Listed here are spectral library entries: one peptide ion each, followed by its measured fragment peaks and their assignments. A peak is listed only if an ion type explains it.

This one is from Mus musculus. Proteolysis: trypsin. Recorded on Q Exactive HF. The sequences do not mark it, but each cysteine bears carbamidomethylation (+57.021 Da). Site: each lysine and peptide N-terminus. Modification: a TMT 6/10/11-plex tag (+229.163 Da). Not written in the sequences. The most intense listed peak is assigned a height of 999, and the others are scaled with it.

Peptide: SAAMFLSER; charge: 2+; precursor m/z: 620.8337
(590.318 999) = b4
(175.119 810) = y1
(230.170 666) = whole tag
(459.277 653) = b3
(120.081 518) = immonium F
(737.386 457) = b5
(388.240 232) = b2
(317.202 209) = b1
(158.093 203) = y1-NH3
(709.391 151) = a5
(562.323 128) = a4
(217.082 109) = internal SE
(112.087 108) = immonium R-NH3
(360.244 107) = a2
(289.208 104) = a1
(924.463 103) = y8
(850.474 102) = b6
(104.054 101) = immonium M
(189.087 87) = internal SE-CO
(279.116 86) = internal MF
(374.168 85) = y3-NH3
(391.194 78) = y3
(651.347 78) = y5
(853.424 75) = y7
(431.282 74) = a3
(304.162 73) = y2
(102.056 72) = immonium E
(350.154 65) = internal AMF
(782.388 62) = y6
(233.165 60) = internal FL-CO
(287.135 58) = y2-NH3
(274.122 55) = internal AAM
(504.278 54) = y4
(261.160 53) = internal FL
(937.500 51) = b7
(203.085 46) = internal AM
(421.191 28) = internal AAMF
(157.109 26) = y1-H2O
Probability: 99%

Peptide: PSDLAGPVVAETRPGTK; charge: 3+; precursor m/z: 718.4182
(230.171 999) = whole tag
(529.283 598) = b3
(631.399 542) = y4
(770.423 461) = b6
(966.550 223) = b8
(713.404 214) = b5
(444.778 206) = y6(2+)
(642.368 203) = b4
(1440.842 199) = y12
(376.277 197) = y1
(1383.823 141) = y11
(1511.879 140) = y13
(812.987 118) = y14(2+)
(1088.626 116) = y8
(888.548 102) = y6
(1187.703 94) = y9
(756.444 88) = y13(2+)
(534.346 87) = y3
(720.923 86) = y12(2+)
(938.551 74) = a8
(1065.613 74) = b9
(155.082 66) = internal GP
(477.325 59) = y2
(1017.594 51) = y7
(692.413 48) = y11(2+)
(1136.650 48) = b10
(414.256 44) = b2
(871.523 42) = y6-NH3
(761.928 30) = b13(2+)
(1265.693 29) = b11
(1071.602 28) = y8-NH3
(316.204 28) = y4(2+)
(685.408 27) = a5
Probability: 99%

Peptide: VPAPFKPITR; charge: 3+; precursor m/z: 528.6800
(230.171 999) = whole tag
(301.244 231) = a1
(329.239 214) = b1
(175.119 164) = y1
(544.346 162) = y7(2+)
(628.392 119) = y9(2+)
(486.305 86) = y4
(497.329 76) = b3
(1087.684 75) = y7
(120.081 69) = immonium F
(602.388 65) = internal PFK
(579.865 54) = y8(2+)
(770.479 54) = internal PAPFK
(549.859 46) = b6(2+)
(158.093 38) = y1-NH3
(112.088 31) = immonium R-NH3
(259.141 29) = y2-NH3
(469.276 27) = y4-NH3
(1255.778 24) = y9
(1158.722 20) = y8
(990.632 18) = y6
Probability: 90%

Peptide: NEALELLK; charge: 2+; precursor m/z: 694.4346
(230.170 999) = whole tag
(786.422 722) = b5
(376.276 613) = y1
(544.294 551) = b3
(473.256 513) = b2
(489.360 318) = y2
(657.378 307) = b4
(344.213 300) = b1
(899.506 281) = b6
(602.445 252) = y3
(445.261 217) = a2
(731.488 176) = y4
(1012.592 125) = b7
(758.427 113) = a5
(915.609 110) = y6
(844.573 98) = y5
(316.219 88) = a1
(629.379 74) = a4
(516.300 70) = a3
(871.512 55) = a6
(1044.653 55) = y7
(243.134 53) = internal LE
(685.920 48) = parent-NH3(2+)
(215.139 40) = internal LE-CO
(769.395 36) = b5-NH3
(314.172 33) = internal EAL
(102.056 21) = immonium E
(713.480 18) = y4-H2O
Probability: 99%